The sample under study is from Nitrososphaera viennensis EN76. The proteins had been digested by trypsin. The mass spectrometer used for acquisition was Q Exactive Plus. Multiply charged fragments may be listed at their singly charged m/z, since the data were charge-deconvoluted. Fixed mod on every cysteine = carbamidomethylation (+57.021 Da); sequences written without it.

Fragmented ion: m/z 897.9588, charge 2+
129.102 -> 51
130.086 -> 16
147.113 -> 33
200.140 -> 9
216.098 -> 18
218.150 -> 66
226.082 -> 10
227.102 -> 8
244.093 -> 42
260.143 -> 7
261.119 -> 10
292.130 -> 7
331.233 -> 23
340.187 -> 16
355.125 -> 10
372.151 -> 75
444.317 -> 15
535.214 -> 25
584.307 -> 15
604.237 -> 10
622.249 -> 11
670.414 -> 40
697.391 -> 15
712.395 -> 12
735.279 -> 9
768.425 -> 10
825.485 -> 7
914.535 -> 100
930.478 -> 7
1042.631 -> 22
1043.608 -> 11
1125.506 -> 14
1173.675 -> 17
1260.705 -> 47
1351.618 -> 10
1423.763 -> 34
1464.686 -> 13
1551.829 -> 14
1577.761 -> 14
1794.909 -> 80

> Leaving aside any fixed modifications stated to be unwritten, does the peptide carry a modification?
Negative.

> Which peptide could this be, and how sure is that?
1. NEQYSMKPFPELIAK - 99%

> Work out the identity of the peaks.
129.102	y_1-H2O
130.086	y_1-NH3
147.113	y_1
200.140	y_2-H2O
216.098	a_2
218.150	y_2
226.082	b_2-H2O
227.102	internal PE
244.093	b_2
260.143	internal MK
292.130	internal QY
331.233	y_3
340.187	internal PEL
355.125	b_3-NH3
372.151	b_3
444.317	y_4
535.214	b_4
584.307	internal PFPEL
604.237	b_5-H2O
622.249	b_5
670.414	y_6
697.391	internal PFPELI
712.395	y_12^2
735.279	b_6-H2O
914.535	y_8
1042.631	y_9
1125.506	b_9
1173.675	y_10
1260.705	y_11
1423.763	y_12
1464.686	b_12
1551.829	y_13
1577.761	b_13
1794.909	parent